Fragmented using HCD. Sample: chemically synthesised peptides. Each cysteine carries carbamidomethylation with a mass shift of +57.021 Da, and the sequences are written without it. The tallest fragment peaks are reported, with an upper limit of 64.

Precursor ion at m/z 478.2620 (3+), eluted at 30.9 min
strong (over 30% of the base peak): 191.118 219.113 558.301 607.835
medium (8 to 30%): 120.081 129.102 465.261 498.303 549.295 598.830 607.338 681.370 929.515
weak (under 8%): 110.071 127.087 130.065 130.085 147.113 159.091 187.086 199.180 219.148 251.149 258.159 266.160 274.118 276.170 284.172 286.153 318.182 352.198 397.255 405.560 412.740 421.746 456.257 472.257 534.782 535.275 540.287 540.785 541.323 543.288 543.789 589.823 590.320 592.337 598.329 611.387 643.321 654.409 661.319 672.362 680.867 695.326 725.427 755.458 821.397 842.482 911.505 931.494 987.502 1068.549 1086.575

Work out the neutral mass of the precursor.
1431.764 Da, obtained as 3 × (m/z − 1.00728).

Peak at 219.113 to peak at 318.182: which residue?
Observed difference: 99.069. Matching residue: valine (V). Residue mass: 99.068.

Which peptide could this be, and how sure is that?
AFVWSSTLTRHK
Chance of being right: 99%
Alternative assignments: none found

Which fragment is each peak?
110.071 -> imm(H); 120.081 -> imm(F); 129.102 -> y(1)-H2O; 130.085 -> y(1)-NH3; 147.113 -> y(1); 159.091 -> imm(W); 191.118 -> a(2); 219.113 -> b(2); 258.159 -> VW-CO internal; 266.160 -> y(2)-H2O; 274.118 -> WS internal; 284.172 -> y(2); 286.153 -> VW internal; 318.182 -> b(3); 405.560 -> y(10)+++; 412.740 -> y(7)-H2O++; 421.746 -> y(7)++; 456.257 -> y(8)-H2O++; 465.261 -> y(8)++; 472.257 -> parent-H2O+++; 541.323 -> y(4); 549.295 -> y(9)-H2O++; 558.301 -> y(9)++; 598.830 -> y(10)-H2O++; 607.835 -> y(10)++; 654.409 -> y(5); 672.362 -> y(11)-H2O++; 681.370 -> y(11)++; 755.458 -> y(6); 842.482 -> y(7); 911.505 -> y(8)-H2O; 929.515 -> y(8)
Looks chimeric with: AFKWSSNLTIHK (3+), giving 397.255 -> y(3); 498.303 -> y(4); 611.387 -> y(5); 725.427 -> y(6); 821.397 -> b(7)